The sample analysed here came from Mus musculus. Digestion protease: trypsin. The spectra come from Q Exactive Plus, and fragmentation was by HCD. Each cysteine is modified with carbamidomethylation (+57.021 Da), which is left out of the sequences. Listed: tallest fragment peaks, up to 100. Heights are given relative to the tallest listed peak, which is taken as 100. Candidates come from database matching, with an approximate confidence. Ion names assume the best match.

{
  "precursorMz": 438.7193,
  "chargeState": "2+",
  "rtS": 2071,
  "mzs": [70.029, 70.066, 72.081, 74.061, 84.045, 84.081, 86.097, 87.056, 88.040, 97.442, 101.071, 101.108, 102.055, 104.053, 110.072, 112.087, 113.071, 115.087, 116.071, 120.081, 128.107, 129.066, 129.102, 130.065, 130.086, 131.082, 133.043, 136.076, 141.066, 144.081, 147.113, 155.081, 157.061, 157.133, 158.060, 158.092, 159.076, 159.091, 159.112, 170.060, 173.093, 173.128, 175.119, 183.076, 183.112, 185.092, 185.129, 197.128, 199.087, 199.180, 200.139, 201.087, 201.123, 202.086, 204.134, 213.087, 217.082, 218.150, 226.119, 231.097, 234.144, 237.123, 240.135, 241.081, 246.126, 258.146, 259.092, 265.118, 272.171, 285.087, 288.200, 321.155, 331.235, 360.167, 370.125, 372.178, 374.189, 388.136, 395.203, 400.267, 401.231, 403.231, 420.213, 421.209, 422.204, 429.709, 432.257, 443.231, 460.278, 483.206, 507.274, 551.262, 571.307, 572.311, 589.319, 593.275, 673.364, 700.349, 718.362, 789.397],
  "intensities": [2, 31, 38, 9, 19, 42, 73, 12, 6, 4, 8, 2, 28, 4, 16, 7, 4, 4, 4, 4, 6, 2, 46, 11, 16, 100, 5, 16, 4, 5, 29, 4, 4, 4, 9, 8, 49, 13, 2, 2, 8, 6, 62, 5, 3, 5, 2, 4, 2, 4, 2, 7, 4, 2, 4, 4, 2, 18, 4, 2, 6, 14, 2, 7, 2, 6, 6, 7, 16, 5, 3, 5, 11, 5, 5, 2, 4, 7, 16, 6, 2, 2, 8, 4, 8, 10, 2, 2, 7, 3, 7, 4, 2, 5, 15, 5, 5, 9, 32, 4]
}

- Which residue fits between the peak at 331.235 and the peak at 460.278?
  The two peaks differ by 129.043; this matches glutamate (E), residue mass 129.043.

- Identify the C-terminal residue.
  Lysine, K.

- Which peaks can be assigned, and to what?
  {"147.113": "y1 +K", "218.150": "y2 +A", "331.235": "y3 +L", "460.278": "y4 +E", "589.319": "y5 +E", "718.362": "y6 +E", "789.397": "y7 +A", "395.203": "y7(2+)", "159.076": "b2 +SA", "129.102": "y1-18", "130.086": "y1-17", "200.139": "y2-18", "201.123": "y2-17", "571.307": "y5-18", "700.349": "y6-18", "141.066": "b2-18", "131.082": "a2", "429.709": "parent-18(2+)", "370.125": "EEE-18 internal", "372.178": "EEL internal", "388.136": "EEE internal", "84.045": "Imm-E-18", "84.081": "Imm-K-17", "86.097": "Imm-L/I", "101.108": "Imm-K", "102.055": "Imm-E"}

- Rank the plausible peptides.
  SAEEELAK
Probability correct: 99%

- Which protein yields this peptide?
  Megakaryocyte-associated tyrosine-protein kinase (Matk, P41242), residues 216 to 223; number of other genes with the same peptide: 1.

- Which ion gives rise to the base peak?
  At m/z 131.082 the ion is a2, which denotes the first 2 residues (SA), charge 1+, minus CO.